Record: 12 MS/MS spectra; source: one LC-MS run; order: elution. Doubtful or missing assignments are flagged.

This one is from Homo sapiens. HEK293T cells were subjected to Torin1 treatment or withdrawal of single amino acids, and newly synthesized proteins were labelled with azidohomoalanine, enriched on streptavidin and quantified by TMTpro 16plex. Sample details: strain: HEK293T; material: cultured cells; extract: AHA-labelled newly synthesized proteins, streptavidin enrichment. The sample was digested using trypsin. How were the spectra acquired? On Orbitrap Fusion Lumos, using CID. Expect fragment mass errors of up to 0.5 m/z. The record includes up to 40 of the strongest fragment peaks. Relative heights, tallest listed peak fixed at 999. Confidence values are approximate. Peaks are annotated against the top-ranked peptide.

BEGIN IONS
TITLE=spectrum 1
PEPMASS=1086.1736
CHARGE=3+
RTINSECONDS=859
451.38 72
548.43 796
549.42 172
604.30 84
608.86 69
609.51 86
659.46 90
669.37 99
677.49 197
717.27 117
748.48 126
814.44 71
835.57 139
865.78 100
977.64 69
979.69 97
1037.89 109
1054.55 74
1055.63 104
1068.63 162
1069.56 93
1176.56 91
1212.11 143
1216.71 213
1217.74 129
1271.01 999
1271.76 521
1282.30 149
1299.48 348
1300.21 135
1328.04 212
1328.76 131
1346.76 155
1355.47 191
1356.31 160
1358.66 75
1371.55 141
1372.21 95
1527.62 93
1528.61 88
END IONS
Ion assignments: 451.38 -> y1 | 548.43 -> y2 | 549.42 -> y2 isotope | 608.86 -> y10++ | 659.46 -> y3-H2O | 677.49 -> y3 | 717.27 -> b8 | 748.48 -> y4 | 814.44 -> b9 | 835.57 -> y5 | 865.78 -> y17++ | 977.64 -> y7 | 1037.89 -> y21++ | 1216.71 -> y10 | 1217.74 -> y10 isotope | 1271.01 -> y26++ | 1299.48 -> y27++ | 1328.04 -> y28++ | 1355.47 -> b32++ | 1371.55 -> y29++ | 1527.62 -> b17 | 1528.61 -> b17 isotope
Best match: [Acetyl]-AESGESGGPPGSQDSAAGAEGAGAPAAAASAEPK[TMTpro], 90%
Modified residues: acetylation on the N-terminus and a TMTpro tag on K34
Chemical formula: C127[13C]7H211N37[15N]2O55
Calculated monoisotopic mass: 3255.5088 Da
From protein: Ubiquilin-1 (UBQLN1, Q9UMX0)
Protein positions: 2-35

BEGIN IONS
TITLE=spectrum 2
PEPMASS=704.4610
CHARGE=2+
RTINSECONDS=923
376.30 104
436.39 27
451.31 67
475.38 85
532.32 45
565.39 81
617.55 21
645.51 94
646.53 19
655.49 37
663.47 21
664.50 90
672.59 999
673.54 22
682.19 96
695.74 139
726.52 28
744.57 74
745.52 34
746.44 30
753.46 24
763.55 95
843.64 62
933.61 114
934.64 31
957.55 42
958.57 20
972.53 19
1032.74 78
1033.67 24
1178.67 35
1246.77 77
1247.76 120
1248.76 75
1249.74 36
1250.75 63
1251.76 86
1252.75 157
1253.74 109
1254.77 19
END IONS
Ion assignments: 451.31 -> y1 | 475.38 -> b2 | 532.32 -> b3 | 645.51 -> y3-H2O | 663.47 -> y3 | 695.74 -> parent-H2O++ | 933.61 -> y7 | 934.64 -> y7 isotope | 957.55 -> b8 | 958.57 -> b8 isotope
Best match: [TMTpro]-LGGGVGVIK[TMTpro], 55% or [TMTpro]-NLLAQIK[TMTpro], 10% or [TMTpro]-LQAQVLK[TMTpro], 5% or other, 30%

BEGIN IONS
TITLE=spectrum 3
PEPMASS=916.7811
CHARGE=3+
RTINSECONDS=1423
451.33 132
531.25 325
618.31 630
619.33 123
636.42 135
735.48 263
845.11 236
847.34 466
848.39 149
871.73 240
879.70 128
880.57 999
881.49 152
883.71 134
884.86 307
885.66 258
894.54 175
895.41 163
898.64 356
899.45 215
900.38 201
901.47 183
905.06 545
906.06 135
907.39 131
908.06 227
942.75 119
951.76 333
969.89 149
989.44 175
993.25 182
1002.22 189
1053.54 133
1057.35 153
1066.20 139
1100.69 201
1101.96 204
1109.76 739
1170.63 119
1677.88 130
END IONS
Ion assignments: 531.25 -> y5 | 618.31 -> y6 | 619.33 -> y6 isotope | 845.11 -> b13++ | 847.34 -> y8 | 848.39 -> y8 isotope | 880.57 -> b14++ | 942.75 -> b16-H2O++ | 951.76 -> b16++ | 989.44 -> y10 | 993.25 -> b17-H2O++ | 1002.22 -> b17++ | 1066.20 -> b18++ | 1100.69 -> b19-H2O++ | 1109.76 -> b19++
Best match: [TMTpro]-LGLGLDDESNNQQAAATQSPGDSR, 60% or other, 40%

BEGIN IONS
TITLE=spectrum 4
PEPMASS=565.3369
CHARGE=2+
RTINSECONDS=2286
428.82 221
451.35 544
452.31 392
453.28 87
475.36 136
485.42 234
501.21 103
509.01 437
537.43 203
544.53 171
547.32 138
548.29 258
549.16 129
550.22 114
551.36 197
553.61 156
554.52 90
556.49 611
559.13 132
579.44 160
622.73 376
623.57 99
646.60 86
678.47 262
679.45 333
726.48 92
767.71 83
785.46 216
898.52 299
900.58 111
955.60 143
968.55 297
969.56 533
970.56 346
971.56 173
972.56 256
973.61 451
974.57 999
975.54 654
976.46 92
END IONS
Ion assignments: 551.36 -> b2 | 556.49 -> parent-H2O++ | 579.44 -> y5 | 678.47 -> y6 | 785.46 -> b4 | 898.52 -> b5 | 955.60 -> b6
Best match: [TMTpro]-FVSFLGR, 99%
Modified residues: a TMTpro tag on the N-terminus
Chemical formula: C48[13C]7H85N11[15N]2O12
Calculated monoisotopic mass: 1128.6616 Da
From protein: Importin subunit alpha-1 (KPNA2, P52292)
Protein positions: 124-130

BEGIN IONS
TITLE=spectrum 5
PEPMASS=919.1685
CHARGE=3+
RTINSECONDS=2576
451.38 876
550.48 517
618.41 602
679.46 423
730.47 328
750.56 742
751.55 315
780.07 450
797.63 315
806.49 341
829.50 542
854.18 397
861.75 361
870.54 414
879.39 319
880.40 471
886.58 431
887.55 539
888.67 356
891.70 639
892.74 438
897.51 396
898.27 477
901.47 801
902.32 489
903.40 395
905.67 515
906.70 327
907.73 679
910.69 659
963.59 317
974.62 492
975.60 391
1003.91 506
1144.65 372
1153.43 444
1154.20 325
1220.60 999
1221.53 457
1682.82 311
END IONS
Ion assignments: 451.38 -> y1 | 550.48 -> y2 | 679.46 -> y3 | 750.56 -> y4 | 751.55 -> y4 isotope | 797.63 -> y13++ | 891.70 -> y15++ | 963.59 -> y7 | 974.62 -> b7 | 975.60 -> b7 isotope | 1003.91 -> b18++ | 1153.43 -> b21++
Best match: [TMTpro]-VVLGDSVSTGTTDQQGGVAEVK[TMTpro], 90%
Modified residues: a TMTpro tag on the N-terminus and a TMTpro tag on K22
Chemical formula: C105[13C]14H201N27[15N]4O42
Calculated monoisotopic mass: 2754.4896 Da
From protein: Guided entry of tail-anchored proteins factor CAMLG (CAMLG, P49069)
Protein positions: 85-106

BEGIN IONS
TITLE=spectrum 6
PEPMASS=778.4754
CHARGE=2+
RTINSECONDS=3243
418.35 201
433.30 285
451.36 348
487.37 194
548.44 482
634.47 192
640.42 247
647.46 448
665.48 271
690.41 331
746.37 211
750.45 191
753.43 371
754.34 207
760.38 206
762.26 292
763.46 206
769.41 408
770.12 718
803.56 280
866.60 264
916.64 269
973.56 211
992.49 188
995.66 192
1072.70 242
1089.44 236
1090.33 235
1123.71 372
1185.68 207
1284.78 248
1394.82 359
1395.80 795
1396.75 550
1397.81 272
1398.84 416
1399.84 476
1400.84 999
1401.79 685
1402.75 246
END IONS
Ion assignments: 433.30 -> b1 | 640.42 -> y6 | 690.41 -> b3 | 753.43 -> y7 | 754.34 -> y7 isotope | 769.41 -> parent-H2O++ | 803.56 -> b4 | 866.60 -> y8 | 916.64 -> b5 | 973.56 -> b6 | 995.66 -> y9 | 1072.70 -> b7 | 1123.71 -> y10 | 1185.68 -> b8 | 1284.78 -> b9
Best match: [TMTpro]-QQEILGVLVPR, 99%
Modified residues: a TMTpro tag on the N-terminus
Chemical formula: C64[13C]7H123N17[15N]2O19
Calculated monoisotopic mass: 1554.9418 Da
From protein: Telomere length regulation protein TEL2 homolog (TELO2, Q9Y4R8)
Protein positions: 227-237

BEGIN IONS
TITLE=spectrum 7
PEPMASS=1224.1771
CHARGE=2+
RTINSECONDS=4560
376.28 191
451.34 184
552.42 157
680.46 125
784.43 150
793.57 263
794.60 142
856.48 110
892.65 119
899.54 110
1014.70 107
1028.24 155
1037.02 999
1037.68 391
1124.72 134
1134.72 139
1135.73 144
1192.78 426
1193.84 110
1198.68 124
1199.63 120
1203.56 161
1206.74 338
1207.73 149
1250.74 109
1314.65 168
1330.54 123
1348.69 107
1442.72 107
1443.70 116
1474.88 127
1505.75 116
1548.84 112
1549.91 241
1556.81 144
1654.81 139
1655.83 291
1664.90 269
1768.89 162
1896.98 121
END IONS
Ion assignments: 376.28 -> b1 | 451.34 -> y1 | 552.42 -> y2 | 680.46 -> y3 | 784.43 -> b5 | 793.57 -> y4 | 794.60 -> y4 isotope | 892.65 -> y5 | 899.54 -> b6 | 1037.02 -> y16++ | 1134.72 -> y7 | 1198.68 -> b9 | 1348.69 -> y9 | 1442.72 -> b11 | 1443.70 -> b11 isotope | 1548.84 -> y11 | 1654.81 -> b13
Best match: [TMTpro]-APPVDDAEVDELVLQTK[TMTpro], 99%
Modified residues: a TMTpro tag on the N-terminus and a TMTpro tag on K17
Chemical formula: C96[13C]14H181N21[15N]4O36
Calculated monoisotopic mass: 2446.3452 Da
From protein: Tyrosine-protein kinase BAZ1B (BAZ1B, Q9UIG0)
Protein positions: 1319-1335

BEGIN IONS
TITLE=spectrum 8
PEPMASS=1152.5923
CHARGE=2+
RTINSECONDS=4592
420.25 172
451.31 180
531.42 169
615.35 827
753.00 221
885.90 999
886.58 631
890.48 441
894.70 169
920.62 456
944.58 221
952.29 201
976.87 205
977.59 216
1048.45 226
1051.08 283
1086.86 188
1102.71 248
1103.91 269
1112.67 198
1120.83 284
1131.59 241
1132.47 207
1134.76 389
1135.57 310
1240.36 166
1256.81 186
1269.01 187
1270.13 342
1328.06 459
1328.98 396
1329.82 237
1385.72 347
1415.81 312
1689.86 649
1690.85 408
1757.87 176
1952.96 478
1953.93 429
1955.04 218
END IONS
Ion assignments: 420.25 -> b1 | 531.42 -> b2-NH3 | 615.35 -> y5 | 944.58 -> b6 | 1048.45 -> y9 | 1256.81 -> b9 | 1385.72 -> b10-H2O | 1689.86 -> b13 | 1690.85 -> b13 isotope
Best match: [TMTpro]-DQPSLVQAIFNGDPDEVR, 60% or other, 40%

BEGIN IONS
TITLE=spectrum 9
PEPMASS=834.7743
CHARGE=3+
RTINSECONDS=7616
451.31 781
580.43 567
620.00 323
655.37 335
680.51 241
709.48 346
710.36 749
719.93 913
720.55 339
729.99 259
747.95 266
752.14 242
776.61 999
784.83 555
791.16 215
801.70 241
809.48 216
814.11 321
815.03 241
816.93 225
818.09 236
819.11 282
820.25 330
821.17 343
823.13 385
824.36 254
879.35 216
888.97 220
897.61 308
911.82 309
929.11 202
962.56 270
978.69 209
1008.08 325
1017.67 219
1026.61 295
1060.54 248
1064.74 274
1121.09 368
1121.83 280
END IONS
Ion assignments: 451.31 -> y1 | 580.43 -> y2 | 620.00 -> b8++ | 655.37 -> b9++ | 680.51 -> y9-H2O++ | 709.48 -> y3 | 710.36 -> b3 | 719.93 -> b10++ | 776.61 -> b11++ | 818.09 -> y11++ | 978.69 -> b6-H2O | 1064.74 -> y6
Best match: [TMTpro]-FEETGQELAELLEEEK[TMTpro], 90%
Modified residues: a TMTpro tag on the N-terminus and a TMTpro tag on K16
Chemical formula: C98[13C]14H178N20[15N]4O39
Calculated monoisotopic mass: 2501.3034 Da
From protein: ADP-ribosylation factor-like protein 3 (ARL3, P36405)
Protein positions: 100-115

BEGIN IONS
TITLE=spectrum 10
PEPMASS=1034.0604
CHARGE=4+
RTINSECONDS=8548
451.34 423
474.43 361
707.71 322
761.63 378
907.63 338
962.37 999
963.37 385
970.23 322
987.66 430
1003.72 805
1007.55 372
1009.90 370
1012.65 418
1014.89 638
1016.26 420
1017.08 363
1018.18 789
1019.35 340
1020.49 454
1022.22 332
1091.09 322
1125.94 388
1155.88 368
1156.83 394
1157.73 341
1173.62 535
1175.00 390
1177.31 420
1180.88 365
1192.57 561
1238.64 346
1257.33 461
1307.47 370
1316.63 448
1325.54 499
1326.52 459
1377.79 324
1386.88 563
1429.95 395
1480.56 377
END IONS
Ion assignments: 451.34 -> y1 | 761.63 -> b4 | 987.66 -> y22+++ | 1003.72 -> b16++ | 1173.62 -> b7 | 1192.57 -> y16++ | 1257.33 -> y17++ | 1386.88 -> y20++
Best match: [TMTpro]-INTQWLLTSGTTEANAWK[TMTpro]STLVGHDTFTK[TMTpro], 90%
Modified residues: a TMTpro tag on the N-terminus, a TMTpro tag on K18 and a TMTpro tag on K29
Chemical formula: C168[13C]21H297N41[15N]6O55
Calculated monoisotopic mass: 4132.2415 Da
From protein: Streptavidin (P22629)
Protein positions: 128-156

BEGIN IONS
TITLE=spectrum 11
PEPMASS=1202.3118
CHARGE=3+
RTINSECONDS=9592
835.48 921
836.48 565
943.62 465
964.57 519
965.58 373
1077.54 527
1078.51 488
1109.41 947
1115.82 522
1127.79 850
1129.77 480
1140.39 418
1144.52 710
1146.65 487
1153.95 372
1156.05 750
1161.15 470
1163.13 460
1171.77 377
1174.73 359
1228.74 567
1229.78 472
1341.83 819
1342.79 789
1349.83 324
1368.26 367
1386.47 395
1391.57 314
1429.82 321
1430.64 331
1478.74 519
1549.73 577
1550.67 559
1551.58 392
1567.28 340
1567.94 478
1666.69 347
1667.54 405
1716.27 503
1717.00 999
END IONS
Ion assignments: 835.48 -> y7 | 836.48 -> y7 isotope | 943.62 -> b6 | 964.57 -> y8 | 965.58 -> y8 isotope | 1077.54 -> y9 | 1115.82 -> b8 | 1228.74 -> b9 | 1229.78 -> b9 isotope | 1341.83 -> b10 | 1342.79 -> b10 isotope | 1391.57 -> y12 | 1478.74 -> y13 | 1549.73 -> y14 | 1550.67 -> y14 isotope | 1567.28 -> b27++ | 1666.69 -> b29++ | 1716.27 -> b30++
Best match: [TMTpro]-LINNAITALLSQEGDVVASNAELESQFQAVR, 90%
Modified residues: a TMTpro tag on the N-terminus
Chemical formula: C150[13C]7H259N41[15N]2O53
Calculated monoisotopic mass: 3603.9069 Da
From protein: DnaJ homolog subfamily C member 13 (DNAJC13, O75165)
Protein positions: 403-433

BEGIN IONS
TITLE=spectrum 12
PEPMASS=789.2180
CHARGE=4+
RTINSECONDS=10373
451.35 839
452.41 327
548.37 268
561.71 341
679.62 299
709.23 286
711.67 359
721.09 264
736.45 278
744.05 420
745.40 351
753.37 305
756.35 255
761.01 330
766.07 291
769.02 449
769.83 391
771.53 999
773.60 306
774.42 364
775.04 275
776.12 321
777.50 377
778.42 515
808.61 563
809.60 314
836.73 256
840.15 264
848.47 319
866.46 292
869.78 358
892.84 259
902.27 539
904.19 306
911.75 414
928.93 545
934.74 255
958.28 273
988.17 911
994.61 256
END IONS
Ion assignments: 451.35 -> y1 | 452.41 -> y1 isotope | 709.23 -> b10++ | 711.67 -> y3 | 808.61 -> y4 | 809.60 -> y4 isotope | 869.78 -> y14++
Best match: [TMTpro]-VLPQLLTAFEFGNAGAVVLTPLFK[TMTpro], 60% or other, 40%